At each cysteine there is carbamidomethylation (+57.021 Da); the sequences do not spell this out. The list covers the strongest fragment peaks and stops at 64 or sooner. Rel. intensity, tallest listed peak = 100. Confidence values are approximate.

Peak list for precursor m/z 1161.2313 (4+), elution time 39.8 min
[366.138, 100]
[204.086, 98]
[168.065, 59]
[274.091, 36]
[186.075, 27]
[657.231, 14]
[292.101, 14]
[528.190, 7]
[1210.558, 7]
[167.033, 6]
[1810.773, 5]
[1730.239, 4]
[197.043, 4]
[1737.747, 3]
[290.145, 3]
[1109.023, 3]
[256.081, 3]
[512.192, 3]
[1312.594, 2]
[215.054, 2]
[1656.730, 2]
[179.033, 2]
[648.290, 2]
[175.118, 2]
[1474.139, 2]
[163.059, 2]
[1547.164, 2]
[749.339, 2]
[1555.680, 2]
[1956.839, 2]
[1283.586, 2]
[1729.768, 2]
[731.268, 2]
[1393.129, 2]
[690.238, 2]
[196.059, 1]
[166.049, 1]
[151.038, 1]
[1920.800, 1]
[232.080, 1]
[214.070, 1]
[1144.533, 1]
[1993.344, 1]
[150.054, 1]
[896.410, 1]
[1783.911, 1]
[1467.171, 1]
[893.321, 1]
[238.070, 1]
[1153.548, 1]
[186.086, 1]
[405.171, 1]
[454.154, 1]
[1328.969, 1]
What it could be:
1. SLGSGGSVSQLFSN(+2424.87)FTGSVDDR, 90%
Calculated monoisotopic mass: 4640.9017 Da; Matched intensity: 85%; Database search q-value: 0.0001; Measured neutral mass: 4640.896 Da; Residues the ladder does not order: S1-N14, G17-V19
Peak annotations: 168.065 is HexNAc-2H2O; 175.118 is y(1); 186.075 is HexNAc-H2O; 204.086 is HexNAc; 274.091 is NeuAc-H2O; 290.145 is y(2); 292.101 is NeuAc; 366.138 is HexHexNAc; 405.171 is y(3); 512.192 is HexHexNAcFuc; 528.190 is Hex2HexNAc; 648.290 is y(6); 657.231 is HexHexNAcNeuAc; 749.339 is y(7); 896.410 is y(8); 1109.023 is Y0++; 1210.558 is Y1++; 1283.586 is Y1+Fuc++; 1393.129 is Y3++; 1474.139 is Y4++

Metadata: Enzyme: trypsin. Note that fragmentation was by HCD.